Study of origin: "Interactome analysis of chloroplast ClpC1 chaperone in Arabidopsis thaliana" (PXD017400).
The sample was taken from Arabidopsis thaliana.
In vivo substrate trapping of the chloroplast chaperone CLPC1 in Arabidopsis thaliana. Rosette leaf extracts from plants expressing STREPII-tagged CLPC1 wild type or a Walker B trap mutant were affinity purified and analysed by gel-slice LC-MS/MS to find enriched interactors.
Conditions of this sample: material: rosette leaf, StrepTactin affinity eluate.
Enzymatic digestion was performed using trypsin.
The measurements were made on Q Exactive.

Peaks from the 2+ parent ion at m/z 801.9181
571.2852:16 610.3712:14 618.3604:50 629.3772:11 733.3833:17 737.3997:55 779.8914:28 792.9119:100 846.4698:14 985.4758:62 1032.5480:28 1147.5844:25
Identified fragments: 571.2852 (b(5)) | 618.3604 (y(6)) | 733.3833 (y(7)) | 737.3997 (y(13)^2+) | 792.9119 (precursor-H2O^2+) | 846.4698 (y(8)) | 985.4758 (b(8)) | 1032.5480 (y(9)) | 1147.5844 (y(10))
Candidate: EGLRDWLDAVTTAR [very likely]
Mods: none
Chemical formula: C69H111N21O23
Intensity explained: 87%
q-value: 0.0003
Measured neutral mass: 1601.822 Da
Order taken from the database: G2-R4, A9-R14